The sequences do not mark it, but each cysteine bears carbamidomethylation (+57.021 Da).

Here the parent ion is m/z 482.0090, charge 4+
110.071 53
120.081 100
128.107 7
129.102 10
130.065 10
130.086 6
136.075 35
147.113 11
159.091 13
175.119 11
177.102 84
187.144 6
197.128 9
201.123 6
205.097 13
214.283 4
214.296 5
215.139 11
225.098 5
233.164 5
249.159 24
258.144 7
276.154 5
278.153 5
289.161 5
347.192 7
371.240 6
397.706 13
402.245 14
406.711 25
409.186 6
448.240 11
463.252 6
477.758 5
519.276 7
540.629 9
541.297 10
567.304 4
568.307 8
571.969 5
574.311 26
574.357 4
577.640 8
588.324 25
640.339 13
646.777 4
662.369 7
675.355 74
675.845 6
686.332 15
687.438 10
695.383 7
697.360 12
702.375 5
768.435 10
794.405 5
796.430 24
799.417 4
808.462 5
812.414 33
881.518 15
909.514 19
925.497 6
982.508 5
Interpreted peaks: 110.071 [H immonium], 120.081 [F immonium], 159.091 [W immonium], 175.119 [y1], 177.102 [a2], 187.144 [TL-CO internal], 197.128 [TL-H2O internal], 205.097 [b2], 215.139 [TL internal], 225.098 [HS internal], 278.153 [a3], 289.161 [y2], 371.240 [TLR internal], 397.706 [y6-H2O++], 402.245 [y3], 406.711 [y6++], 463.252 [y7++], 540.629 [y14+++], 541.297 [y9++], 574.311 [y15+++], 588.324 [y4], 675.355 [y5], 675.845 [y12++], 794.405 [y6-H2O], 812.414 [y6], 925.497 [y7], 982.508 [b10-H2O]
Sequence: GFTLRPGDGVIHSWLNR (0.99)
Chemical formula: C87H133N27O23; Calculated mass: 1924.0068 Da; Intensity explained: 62%; Backbone bonds with an ion: 11 of 16; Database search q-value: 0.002; Measured neutral mass: 1924.007 Da; Stretches of unproven order: G1-F2, L4-R5, P6-D8, G9-V10

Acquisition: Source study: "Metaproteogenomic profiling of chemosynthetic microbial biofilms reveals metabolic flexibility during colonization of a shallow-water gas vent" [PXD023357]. Experimental condition: organism: microbial mat metagenome (Epsilon- and Gammaproteobacteria); material: filamentous microbial biofilm; setting: shallow-water marine gas vent, about 3 m depth; extract: total protein, Laemmli buffer and urea, in-gel trypsin digest; method: label-free nanoLC-MS/MS, C18, Q Exactive HF, data-dependent acquisition. Proteins were digested with trypsin.